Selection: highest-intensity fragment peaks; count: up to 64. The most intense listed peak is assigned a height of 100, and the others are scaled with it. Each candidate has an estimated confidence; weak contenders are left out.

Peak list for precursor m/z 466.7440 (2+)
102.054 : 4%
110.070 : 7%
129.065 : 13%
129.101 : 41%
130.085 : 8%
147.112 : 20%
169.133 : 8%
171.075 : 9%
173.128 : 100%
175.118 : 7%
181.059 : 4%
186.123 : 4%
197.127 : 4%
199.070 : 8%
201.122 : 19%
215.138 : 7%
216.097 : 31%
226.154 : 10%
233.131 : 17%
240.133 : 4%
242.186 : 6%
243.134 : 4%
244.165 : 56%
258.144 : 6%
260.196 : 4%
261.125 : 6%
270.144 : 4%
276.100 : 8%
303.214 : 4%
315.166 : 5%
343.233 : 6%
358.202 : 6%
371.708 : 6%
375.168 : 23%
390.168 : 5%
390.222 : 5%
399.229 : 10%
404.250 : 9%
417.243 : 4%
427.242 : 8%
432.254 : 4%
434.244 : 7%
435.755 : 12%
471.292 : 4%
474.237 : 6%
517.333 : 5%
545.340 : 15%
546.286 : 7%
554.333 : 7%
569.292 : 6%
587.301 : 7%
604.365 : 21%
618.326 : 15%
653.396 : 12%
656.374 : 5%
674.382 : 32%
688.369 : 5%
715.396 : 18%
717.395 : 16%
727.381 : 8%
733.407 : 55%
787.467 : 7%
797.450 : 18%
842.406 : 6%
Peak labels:
* 244.165 = y2
* 129.101 = y1-H2O
* 216.097 = b2
* 375.168 = VM(ox)Q internal
* 147.112 = y1
* 717.395 = y6
* 618.326 = y5
* 653.396 = y6-CH4SO
* 226.154 = y2-H2O
* 130.085 = y1-NH3
* 199.070 = b2-NH3
* 343.233 = y3
* 474.237 = VM(ox)QV internal
* 315.166 = b3
* 471.292 = y4
Suggested sequence: TNVM(ox)QVPK (confidence 0.99)
Modified residues: oxidation on M4 | Calculated mass: 931.4797 Da | Precursor mass error: -6.7 ppm | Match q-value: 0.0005 | From protein: Large ribosomal subunit protein uL5 (rplE, A5FMY8) | Neutral mass: 931.473 Da | Specificity: one end was not made by the enzyme

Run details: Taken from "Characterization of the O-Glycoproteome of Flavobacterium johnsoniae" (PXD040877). The biological source of the sample is Flavobacterium johnsoniae UW101. Sample details: strain: UW101; material: soluble fraction; extract: SDS-PAGE gel bands, trypsin digest. Protein digestion was performed with trypsin. Measurements were performed with Orbitrap Fusion Lumos as the instrument.